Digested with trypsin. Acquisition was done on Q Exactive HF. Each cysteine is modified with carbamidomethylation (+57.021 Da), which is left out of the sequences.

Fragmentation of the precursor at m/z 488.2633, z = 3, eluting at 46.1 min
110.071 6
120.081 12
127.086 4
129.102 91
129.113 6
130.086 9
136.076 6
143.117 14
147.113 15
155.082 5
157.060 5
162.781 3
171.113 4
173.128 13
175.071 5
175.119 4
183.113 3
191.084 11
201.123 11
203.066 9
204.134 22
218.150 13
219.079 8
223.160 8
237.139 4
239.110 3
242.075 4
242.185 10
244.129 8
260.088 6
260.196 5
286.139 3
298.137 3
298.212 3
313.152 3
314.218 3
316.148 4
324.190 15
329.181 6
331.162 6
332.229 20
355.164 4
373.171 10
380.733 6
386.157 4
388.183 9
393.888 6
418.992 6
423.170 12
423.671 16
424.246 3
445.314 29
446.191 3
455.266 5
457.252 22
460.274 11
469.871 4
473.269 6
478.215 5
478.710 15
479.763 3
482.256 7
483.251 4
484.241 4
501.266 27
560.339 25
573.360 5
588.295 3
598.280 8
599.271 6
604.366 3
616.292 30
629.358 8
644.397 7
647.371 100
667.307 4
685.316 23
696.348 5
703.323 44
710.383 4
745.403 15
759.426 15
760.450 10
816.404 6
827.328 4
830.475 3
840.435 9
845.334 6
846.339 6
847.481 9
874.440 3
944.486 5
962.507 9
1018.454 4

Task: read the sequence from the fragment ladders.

The precursor m/z of 488.2633 at charge 3+ translates to a neutral mass of 1461.768 Da.

Take water plus a proton (19.018) as the start and read the y series from the C-terminus:
y1 147.113: +128.095 = K
y2 204.134: +57.021 = G
y3 332.229: +128.095 = K
y4 445.314: +113.085 = L/I
y5 560.339: +115.025 = D
y6 647.371: +87.032 = S
y7 760.450: +113.079 = L/I
y8 847.481: +87.031 = S
y9 962.507: +115.026 = D
The gap from the last y ion to the whole peptide (MH+) is 500.27, which corresponds to an unread stretch

b series (read from the N-terminus; start 1.007, a proton):
b2 244.129: +243.122 = tentatively D + K, or R + S, order unknown
b3 331.162: +87.033 = S
b4 388.183: +57.021 = G
b5 501.266: +113.083 = L/I
b6 616.292: +115.026 = D
b7 703.323: +87.031 = S
b8 816.404: +113.081 = L/I
b10 1018.454: +202.050 = tentatively D + S, order unknown

Combined: <243.122>SGLDSLSDLKGK. These steps give only the mass of each gap. L is written for L/I.

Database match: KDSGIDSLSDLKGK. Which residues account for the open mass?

Gap 243.122 -> KD (243.122)
Whole peptide: calculated 1461.767 Da, measured 1461.768.

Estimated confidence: 0.99
Annotation: 147.113 y1 | 204.134 y2 | 332.229 y3 | 445.314 y4 | 223.160 y4^2 | 560.339 y5 | 647.371 y6 | 324.190 y6^2 | 760.450 y7 | 380.733 y7^2 | 847.481 y8 | 424.246 y8^2 | 962.507 y9 | 244.129 b2 | 331.162 b3 | 388.183 b4 | 501.266 b5 | 616.292 b6 | 703.323 b7 | 816.404 b8 | 1018.454 b10 | 129.102 y1-18 | 130.086 y1-17 | 314.218 y3-18 | 629.358 y6-18 | 313.152 b3-18 | 483.251 b5-18 | 484.241 b5-17 | 598.280 b6-18 | 599.271 b6-17 | 685.316 b7-18 | 473.269 a5 | 588.295 a6 | 482.256 p-18^3 | 143.117 int. GI-28 | 171.113 int. GI | 173.128 int. SL-28 | 175.071 int. DS-28 | 183.113 int. SL-18 | 201.123 int. SL | 203.066 int. DS | 242.075 int. DSG-18 | 242.185 int. LK | 260.088 int. DSG | 286.139 int. GID | 298.137 int. IDS-18 | 316.148 int. IDS | 373.171 int. DSGI
Probable second peptide in the scan: M(ox)ADAILEAK/2 at m/z 489.25, with 218.150 y2 | 219.079 b2 | 460.274 y4 | 573.360 y5 | 644.397 y6 | 759.426 y7